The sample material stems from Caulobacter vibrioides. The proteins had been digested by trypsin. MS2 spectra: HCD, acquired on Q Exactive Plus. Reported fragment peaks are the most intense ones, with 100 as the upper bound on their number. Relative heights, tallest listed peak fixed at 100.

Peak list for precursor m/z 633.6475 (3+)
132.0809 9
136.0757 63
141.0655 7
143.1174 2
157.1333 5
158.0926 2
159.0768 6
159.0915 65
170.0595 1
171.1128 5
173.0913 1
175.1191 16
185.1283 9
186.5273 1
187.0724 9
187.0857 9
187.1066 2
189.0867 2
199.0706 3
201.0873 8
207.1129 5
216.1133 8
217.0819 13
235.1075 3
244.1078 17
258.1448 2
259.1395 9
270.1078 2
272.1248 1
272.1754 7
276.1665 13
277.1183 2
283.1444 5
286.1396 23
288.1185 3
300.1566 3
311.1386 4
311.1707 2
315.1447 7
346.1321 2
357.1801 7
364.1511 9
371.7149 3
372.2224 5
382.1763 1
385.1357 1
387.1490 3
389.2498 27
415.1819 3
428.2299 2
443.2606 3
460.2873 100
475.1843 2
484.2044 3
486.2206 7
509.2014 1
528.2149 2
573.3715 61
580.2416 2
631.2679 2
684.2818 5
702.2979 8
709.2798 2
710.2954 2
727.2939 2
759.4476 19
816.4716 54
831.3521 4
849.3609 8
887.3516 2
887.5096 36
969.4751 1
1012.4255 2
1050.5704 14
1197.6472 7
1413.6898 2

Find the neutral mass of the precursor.
It is 1897.921 Da, since (m/z − 1.00728) × 3 gives that value.

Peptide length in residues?
It has 17 residues.

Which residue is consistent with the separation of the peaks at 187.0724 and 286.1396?
The separation is 99.0672, consistent with valine (V) at residue mass 99.0684.

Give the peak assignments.
y1 +R	175.1191
y2 +T	276.1665
y3 +L	389.2498
y4 +A	460.2873
y5 +I	573.3715
y6 +W	759.4476
y7 +G	816.4716
y8 +A	887.5096
y9 +Y	1050.5704
y10 +F	1197.6472
b2 +AD	187.0724
b3 +V	286.1396
b4 +A	357.1801
b5 +E	486.2206
b7 +SE	702.2979
b8 +F	849.3609
b9 +Y	1012.4255
y1-NH3	158.0926
y2-NH3	259.1395
y3-NH3	372.2224
y4-NH3	443.2606
y6-NH3(2+)	371.7149
b7-H2O	684.2818
b8-H2O	831.3521
a2	159.0768
a3	258.1448
internal VA-CO	143.1174
internal IA-CO	157.1333
internal VA	171.1128
internal AE-CO	173.0913
internal IA	185.1283
internal ES-CO	189.0867
internal ES-H2O	199.0706
internal AE	201.0873
internal YA-CO	207.1129
internal GW-CO	216.1133
internal ES	217.0819
internal YA	235.1075
internal GW	244.1078
internal AES-H2O	270.1078
internal EF	277.1183
internal FY-CO	283.1444
internal AES	288.1185
internal VAE	300.1566
internal FY	311.1386
internal AGW	315.1447
internal SEF	364.1511
internal FYA	382.1763
internal DVAE	415.1819
internal AGWI	428.2299
imm. Y	136.0757
imm. W	159.0915

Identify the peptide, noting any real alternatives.
ADVAESEFYAGWIALTR
Confidence: almost certain

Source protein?
Soluble lytic murein transglycosylase SdpA (sdpA, A0A0H3C7P1), residues 336 to 352.

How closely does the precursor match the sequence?
Referenced to the computed m/z of 633.6476, the error is -0.2 ppm.